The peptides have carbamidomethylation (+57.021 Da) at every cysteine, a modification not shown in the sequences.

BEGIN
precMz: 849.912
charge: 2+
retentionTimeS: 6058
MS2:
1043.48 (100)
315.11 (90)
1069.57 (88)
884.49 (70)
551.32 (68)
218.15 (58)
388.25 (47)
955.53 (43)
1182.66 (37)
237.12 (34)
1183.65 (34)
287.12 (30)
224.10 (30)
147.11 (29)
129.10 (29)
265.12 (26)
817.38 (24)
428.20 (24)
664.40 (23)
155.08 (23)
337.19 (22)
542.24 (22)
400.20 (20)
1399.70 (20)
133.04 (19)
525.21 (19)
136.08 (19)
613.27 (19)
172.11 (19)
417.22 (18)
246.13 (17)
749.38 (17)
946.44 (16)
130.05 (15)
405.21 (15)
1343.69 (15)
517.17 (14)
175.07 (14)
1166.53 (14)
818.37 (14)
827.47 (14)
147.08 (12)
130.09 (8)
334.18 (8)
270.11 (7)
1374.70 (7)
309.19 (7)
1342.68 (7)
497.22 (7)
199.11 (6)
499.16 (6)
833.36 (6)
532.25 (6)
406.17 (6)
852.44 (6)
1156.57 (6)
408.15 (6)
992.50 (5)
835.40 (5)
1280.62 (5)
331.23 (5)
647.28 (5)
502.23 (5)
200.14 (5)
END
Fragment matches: 315.11 internal PGC, 1069.57 y10, 884.49 y8, 551.32 y5, 218.15 y2, 388.25 y4, 955.53 y9, 1182.66 y11, 147.11 y1, 129.10 y1-18, 428.20 internal PGCI, 664.40 y6, 155.08 internal PG, 542.24 internal PGCIN, 1399.70 y13, 133.04 Imm-C(cam), 136.08 Imm-Y, 405.21 internal AGYI, 517.17 b5, 175.07 a2, 827.47 y7, 130.09 y1-17, 334.18 internal GYI, 1342.68 y12, 499.16 b5-18, 406.17 internal NAGY, 331.23 y3, 200.14 y2-18
Candidate peptides:
1. DSPGCINAGYIYGIAK	very high
Modifications: only the fixed ones; Explained intensity: 57%; Backbone bonds with an ion: 13 of 15; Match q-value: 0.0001; Source protein: Beta-lactamase (hcpA, A0AAE7P6U6); Residues: 168-183; Species: Helicobacter pylori; Residues whose order the peaks leave open: D1-P3

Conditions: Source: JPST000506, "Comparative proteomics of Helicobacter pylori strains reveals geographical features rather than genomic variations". Sample details: organism: Helicobacter pylori. Digestion: trypsin.